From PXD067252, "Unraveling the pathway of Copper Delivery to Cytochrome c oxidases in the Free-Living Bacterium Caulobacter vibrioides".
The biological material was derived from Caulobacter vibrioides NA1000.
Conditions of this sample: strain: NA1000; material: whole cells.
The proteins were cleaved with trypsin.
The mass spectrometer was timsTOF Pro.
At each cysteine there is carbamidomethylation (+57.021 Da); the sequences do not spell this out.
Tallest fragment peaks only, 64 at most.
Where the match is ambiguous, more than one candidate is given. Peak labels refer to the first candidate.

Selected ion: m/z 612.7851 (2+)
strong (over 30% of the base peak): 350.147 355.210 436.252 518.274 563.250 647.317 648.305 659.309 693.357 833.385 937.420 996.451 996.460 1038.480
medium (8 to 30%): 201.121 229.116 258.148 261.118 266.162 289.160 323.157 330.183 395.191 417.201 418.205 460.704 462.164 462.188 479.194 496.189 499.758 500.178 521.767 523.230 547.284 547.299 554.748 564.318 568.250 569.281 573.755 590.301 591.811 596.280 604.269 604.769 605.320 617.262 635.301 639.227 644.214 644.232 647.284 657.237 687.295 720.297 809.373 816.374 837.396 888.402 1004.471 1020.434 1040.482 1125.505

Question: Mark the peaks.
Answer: 436.252 y4, 564.318 y5 +Q, 693.357 y6 +E, 937.420 y8 +ED, 1038.480 y9 +T, 201.121 y2-NH3, 547.284 y5-NH3, 460.704 y8-NH3++, 604.269 prec-NH3++

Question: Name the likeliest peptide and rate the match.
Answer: WTEDEQAFAK (prob. 90%)

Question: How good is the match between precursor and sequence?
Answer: Calculated m/z 612.7802 implies an error of +8.0 ppm.

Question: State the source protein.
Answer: Aminobenzoyl-glutamate utilization protein B (CCNA_01625, A0A0H3C7W5), residues 356 to 365.